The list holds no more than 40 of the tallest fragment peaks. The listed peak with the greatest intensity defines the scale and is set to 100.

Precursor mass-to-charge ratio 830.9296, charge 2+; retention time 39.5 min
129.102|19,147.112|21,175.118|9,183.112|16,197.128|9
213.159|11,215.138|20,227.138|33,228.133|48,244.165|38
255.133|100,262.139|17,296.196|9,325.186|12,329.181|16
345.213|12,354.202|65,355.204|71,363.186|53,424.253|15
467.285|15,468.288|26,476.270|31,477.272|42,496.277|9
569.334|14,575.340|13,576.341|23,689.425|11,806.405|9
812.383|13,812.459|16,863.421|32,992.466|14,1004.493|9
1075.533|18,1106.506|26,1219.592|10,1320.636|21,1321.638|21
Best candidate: GAVITLNEGGEGFATPK, secure
Modifications: none | Chemical formula: C73H117N19O25 | Share of listed intensity explained: 34% | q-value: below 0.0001 | Residues whose order the peaks leave open: G1-V3, G10-A14
Interpreted peaks:
mz,ion
147.11,y1
244.17,y2
345.21,y3
806.41,y8
863.42,y9
992.47,y10
1106.51,y11
1219.59,y12
1320.64,y13
228.13,b3
129.10,y1-H2O
227.14,y2-NH3
424.25,b5-H2O
329.18,int(TLN)
1321.64,y13 isotope

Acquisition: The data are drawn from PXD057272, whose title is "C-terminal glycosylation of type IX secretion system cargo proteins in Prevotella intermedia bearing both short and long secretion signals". The biological material was derived from Prevotella intermedia ATCC 25611 = DSM 20706. Experimental condition: strain: ATCC 25611; medium: brain-heart infusion and tryptic soy broth with hemin, vitamin K and cysteine; time: 24 h growth. Protease for the digest: trypsin. Instrument: Orbitrap Fusion Lumos.